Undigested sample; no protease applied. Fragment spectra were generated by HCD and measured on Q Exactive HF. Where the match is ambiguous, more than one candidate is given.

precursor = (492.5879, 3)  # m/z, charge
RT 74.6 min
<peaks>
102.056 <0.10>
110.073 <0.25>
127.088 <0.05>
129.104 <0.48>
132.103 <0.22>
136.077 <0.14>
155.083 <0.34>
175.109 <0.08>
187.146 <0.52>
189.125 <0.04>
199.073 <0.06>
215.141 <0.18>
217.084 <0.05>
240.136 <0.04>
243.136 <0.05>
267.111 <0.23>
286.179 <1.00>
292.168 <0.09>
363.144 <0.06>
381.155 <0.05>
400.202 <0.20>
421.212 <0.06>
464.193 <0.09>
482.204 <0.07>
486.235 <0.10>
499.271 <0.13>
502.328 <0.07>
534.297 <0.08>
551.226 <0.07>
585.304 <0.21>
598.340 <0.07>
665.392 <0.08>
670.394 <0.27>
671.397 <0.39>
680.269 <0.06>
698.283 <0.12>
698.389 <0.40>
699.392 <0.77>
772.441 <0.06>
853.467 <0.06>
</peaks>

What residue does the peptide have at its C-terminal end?
Leucine or isoleucine (L/I).

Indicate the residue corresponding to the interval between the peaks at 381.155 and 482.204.
The gap comes to 101.049. The residue that fits is threonine (T), residue mass 101.048.

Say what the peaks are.
132.103 y1+
502.328 y4+
665.392 y5+
267.111 b2+
381.155 b3+
482.204 b4+
698.283 b6+
363.144 b3-H2O+
464.193 b4-H2O+
551.226 b5-H2O+
680.269 b6-H2O+
421.212 internal-YKE
534.297 internal-ELYK
102.056 immonium E
110.073 immonium H
136.077 immonium Y

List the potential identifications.
  HENTSELYKELL	confident, 99%

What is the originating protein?
Abnormal spindle-like microcephaly-associated protein (ASPM, Q8IZT6), residues 1199 to 1210.

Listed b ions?
b2, b3, b4 and b6.

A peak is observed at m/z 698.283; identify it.
The annotation at m/z 698.283 is b6+, which stands for the first 6 residues (HENTSE), charge 1+.

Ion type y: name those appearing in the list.
y1, y4 and y5.